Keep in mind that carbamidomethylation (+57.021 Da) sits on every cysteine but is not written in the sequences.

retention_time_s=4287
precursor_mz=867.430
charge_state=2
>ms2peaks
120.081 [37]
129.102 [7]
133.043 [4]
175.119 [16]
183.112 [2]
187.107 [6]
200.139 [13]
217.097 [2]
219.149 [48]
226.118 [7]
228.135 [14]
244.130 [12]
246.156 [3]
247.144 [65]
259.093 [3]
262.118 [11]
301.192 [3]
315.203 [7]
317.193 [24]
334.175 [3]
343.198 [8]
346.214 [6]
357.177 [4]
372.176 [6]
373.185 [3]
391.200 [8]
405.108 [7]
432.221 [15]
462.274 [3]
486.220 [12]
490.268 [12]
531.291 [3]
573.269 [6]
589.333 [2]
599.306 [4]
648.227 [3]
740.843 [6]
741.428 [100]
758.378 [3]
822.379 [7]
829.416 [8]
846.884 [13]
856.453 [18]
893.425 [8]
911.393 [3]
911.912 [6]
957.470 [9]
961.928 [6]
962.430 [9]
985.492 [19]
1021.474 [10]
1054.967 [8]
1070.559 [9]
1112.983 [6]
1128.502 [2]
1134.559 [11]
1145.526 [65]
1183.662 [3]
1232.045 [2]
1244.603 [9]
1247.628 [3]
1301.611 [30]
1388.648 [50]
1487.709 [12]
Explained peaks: 741.428 (y7); 1145.526 (y10); 247.144 (b2); 1388.648 (y13); 219.149 (a2); 120.081 (imm(F)); 1301.611 (y12); 317.193 (y3); 985.492 (y9); 856.453 (y8); 175.119 (y1); 432.221 (y4); 490.268 (b5); 244.130 (VSG internal); 1487.709 (y14); 1244.603 (y11); 391.200 (FVSG internal); 343.198 (VSGV internal); 405.108 (CED internal); 226.118 (VSG-H2O internal); 346.214 (b3); 573.269 (y10 2+); 187.107 (VS internal); 133.043 (imm(C(cam))); 357.177 (VDAA internal); 334.175 (FVS internal); 246.156 (y2); 462.274 (a5); 531.291 (y5); 589.333 (b6); 1128.502 (y10-NH3)
Best hit: VFVSGVCEDPLVDAAR (0.99)
Modifications: only the fixed ones
Chemical formula: C75H120N20O25S
Explained intensity: 73%
Backbone bonds with an ion: 13 of 15
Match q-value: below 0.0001
Source protein: Alpha/beta hydrolase fold-3 domain-containing protein (LOC101244774, A0A3Q7GU85)
Organism: Solanum lycopersicum
Order not fixed by the main ion series: V1-F2, P10-L11

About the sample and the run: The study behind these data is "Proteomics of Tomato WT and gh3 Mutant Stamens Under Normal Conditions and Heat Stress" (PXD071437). The biological source of the sample is Solanum lycopersicum. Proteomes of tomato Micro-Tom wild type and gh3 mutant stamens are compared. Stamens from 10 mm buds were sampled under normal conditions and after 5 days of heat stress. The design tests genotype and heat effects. Sample conditions: strain: Micro-Tom; material: stamens from 10 mm floral buds. Protein digestion was performed with trypsin. Spectra were acquired on Q Exactive.